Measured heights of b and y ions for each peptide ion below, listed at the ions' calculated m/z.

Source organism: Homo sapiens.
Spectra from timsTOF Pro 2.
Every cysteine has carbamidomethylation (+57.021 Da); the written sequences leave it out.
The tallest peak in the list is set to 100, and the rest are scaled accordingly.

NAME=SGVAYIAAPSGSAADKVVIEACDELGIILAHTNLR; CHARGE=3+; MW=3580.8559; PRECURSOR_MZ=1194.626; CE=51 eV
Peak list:
662.3508;67.9 b7+
675.3986;100.0 y12++
733.3879;95.6 b8+
937.5578;16.1 y8+
1425.2449;21.4 y27++
1464.8169;33.9 y13+
//

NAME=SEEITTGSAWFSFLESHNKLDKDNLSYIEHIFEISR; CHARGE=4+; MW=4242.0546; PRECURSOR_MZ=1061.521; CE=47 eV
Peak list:
346.1245;93.5 b3+
459.2086;68.3 b4+
504.2776;48.0 y4+
560.2562;56.1 b5+
651.3461;60.2 y5+
661.3039;39.8 b6+
718.3254;64.2 b7+
764.4301;42.3 y6+
805.3574;40.6 b8+
810.9227;65.0 y13++
1030.5316;52.8 y8+
1062.4739;100.0 b10+
1393.7111;21.9 y11+
//

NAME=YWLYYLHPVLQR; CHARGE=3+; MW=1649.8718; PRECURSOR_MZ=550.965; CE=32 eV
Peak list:
350.1499;41.7 b2+
375.2245;68.2 y6++
416.2616;19.7 y3+
431.7665;16.4 y7++
463.2340;40.4 b3+
513.2982;23.1 y8++
515.3300;18.8 y4+
594.8298;29.2 y9++
612.3828;100.0 y5+
651.3719;30.3 y10++
749.4417;24.2 y6+
862.5258;19.5 y7+
1025.5891;15.7 y8+
1188.6525;12.8 y9+
//

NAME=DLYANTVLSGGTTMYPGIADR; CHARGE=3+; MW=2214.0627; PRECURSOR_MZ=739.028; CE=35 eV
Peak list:
229.1183;23.9 b2+
290.1459;26.7 y2+
314.6743;24.7 y6++
361.1830;41.4 y3+
392.1816;29.4 b3+
396.2060;22.0 y7++
463.2187;13.5 b4+
474.2671;5.1 y4+
512.2501;20.8 y9++
531.2885;22.2 y5+
577.2617;15.1 b5+
628.3413;100.0 y6+
678.3093;6.9 b6+
719.8534;20.4 y14++
769.3876;13.5 y15++
777.3777;19.8 b7+
791.4046;48.4 y7+
890.4618;18.2 b8+
922.4451;33.1 y8+
977.4938;11.0 b9+
993.9831;11.6 y19++
1023.4928;14.5 y9+
1034.5153;4.3 b10+
1091.5367;14.7 b11+
1124.5405;4.7 y10+
1181.5619;13.9 y11+
1192.5845;18.8 b12+
1238.5834;15.7 y12+
1293.6321;9.4 b13+
1325.6155;6.7 y13+
1424.6726;7.3 b14+
1438.6995;11.4 y14+
//

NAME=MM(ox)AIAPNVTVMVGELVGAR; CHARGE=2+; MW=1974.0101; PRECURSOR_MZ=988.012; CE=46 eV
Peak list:
279.0832;42.6 b2+
303.1775;46.6 y3+
350.1203;62.2 b3+
463.2043;53.4 b4+
515.3300;43.9 y5+
534.2415;44.6 b5+
631.2942;100.0 b6+
701.3940;89.2 y7+
745.3372;44.6 b7+
800.4625;33.1 y8+
844.4056;6.1 b8+
931.5030;6.1 y9+
1030.5714;44.6 y10+
1044.5216;23.0 b10+
1131.6190;28.4 y11+
1230.6875;23.0 y12+
1274.6305;91.2 b12+
1441.7832;56.1 y14+
1625.9043;29.1 y16+
1696.9414;42.6 y17+
//

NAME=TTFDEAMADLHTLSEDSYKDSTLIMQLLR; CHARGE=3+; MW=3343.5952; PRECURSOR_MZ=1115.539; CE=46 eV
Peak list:
288.2030;78.6 y2+
465.1980;58.6 b4+
529.3456;60.0 y4+
594.2406;45.5 b5+
660.3862;41.4 y5+
665.2777;44.1 b6+
773.4702;53.1 y6+
867.3553;37.9 b8+
949.9800;74.5 y16++
982.3823;6.2 b9+
987.6019;25.5 y8+
1006.5221;58.6 y17++
1074.6340;62.7 y9+
1078.4780;68.3 b19++
1095.4663;51.7 b10+
1125.5753;44.1 y19++
1135.9916;75.2 b20++
1189.6609;31.0 y10+
1239.6309;60.7 y21++
1286.5734;40.7 b23++
1408.6357;6.2 b25++
1498.2230;100.0 y26++
//

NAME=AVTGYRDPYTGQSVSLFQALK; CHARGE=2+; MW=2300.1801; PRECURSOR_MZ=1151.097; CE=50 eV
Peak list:
459.2926;85.4 y4+
606.3610;100.0 y5+
648.3464;46.1 b6+
719.4451;53.9 y6+
763.3734;57.3 b7+
992.5775;41.0 y9+
1023.4894;45.3 b9+
1124.5371;11.1 b10+
1538.8213;74.4 y14+
1582.7496;7.7 b15+
1695.8336;7.7 b16+
//

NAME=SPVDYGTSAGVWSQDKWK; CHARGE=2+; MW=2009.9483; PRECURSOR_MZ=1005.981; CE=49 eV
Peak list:
284.1605;89.3 b3+
333.1921;100.0 y2+
399.1874;52.1 b4+
461.2871;71.1 y3+
562.2507;46.3 b5+
576.3140;86.8 y4+
704.3726;42.1 y5+
720.3199;7.4 b7+
791.4046;69.4 y6+
878.3890;7.4 b9+
977.4839;48.8 y7+
1133.5739;29.8 y9+
1204.6110;29.8 y10+
//

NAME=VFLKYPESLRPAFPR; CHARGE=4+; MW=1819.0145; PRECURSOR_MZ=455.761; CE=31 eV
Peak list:
272.1717;73.3 y2+
294.1686;86.9 y5++
360.2282;22.5 b3+
372.2192;56.0 y6++
419.2401;18.8 y3+
428.7612;37.7 y7++
472.2773;68.6 y8++
536.7985;31.9 y9++
585.3250;91.6 y10++
587.3300;66.5 y5+
617.3531;25.7 b10++
651.3865;46.1 b5+
666.8566;95.8 y11++
701.3981;64.9 b12++
730.9041;100.0 y12++
743.4311;23.0 y6+
787.4461;42.9 y13++
877.4818;18.3 b7+
1169.6426;37.2 y10+
//

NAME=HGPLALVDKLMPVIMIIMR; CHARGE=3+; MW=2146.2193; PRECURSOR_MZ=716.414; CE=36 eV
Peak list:
405.2245;34.5 b4+
419.2435;65.5 y3+
466.2716;23.6 b9++
476.2616;43.7 b5+
486.7903;53.5 y8++
522.8137;64.4 b10++
532.3276;33.3 y4+
552.3105;57.5 y9++
588.3339;44.8 b11++
589.3456;100.0 b6+
663.3680;41.4 y5+
686.3945;42.5 b13++
688.4141;40.8 b7+
730.4135;35.6 y12++
776.4521;20.7 y6+
803.4410;55.2 b8+
808.4568;67.2 b15++
875.5205;31.0 y7+
928.5504;40.2 y16++
931.5359;32.8 b9+
972.5733;48.9 y8+
977.0767;54.0 y17++
1005.5875;18.4 y18++
1044.6200;31.0 b10+
1103.6138;17.2 y9+
1175.6605;20.1 b11+
1216.6979;46.0 y10+
//

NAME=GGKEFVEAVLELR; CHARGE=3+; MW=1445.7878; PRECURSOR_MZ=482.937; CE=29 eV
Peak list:
288.2030;61.1 y2+
372.1878;27.3 b4+
374.1872;78.6 b7++
409.7058;45.5 b8++
417.2456;48.0 y3+
519.2562;37.5 b5+
530.3297;65.1 y4+
618.3246;54.5 b6+
629.3981;100.0 y5+
700.4352;39.3 y6+
747.3672;38.9 b7+
818.4043;25.8 b8+
829.4778;30.5 y7+
917.4727;18.2 b9+
928.5462;18.2 y8+
1075.6146;22.2 y9+
1159.5994;3.3 b11+
//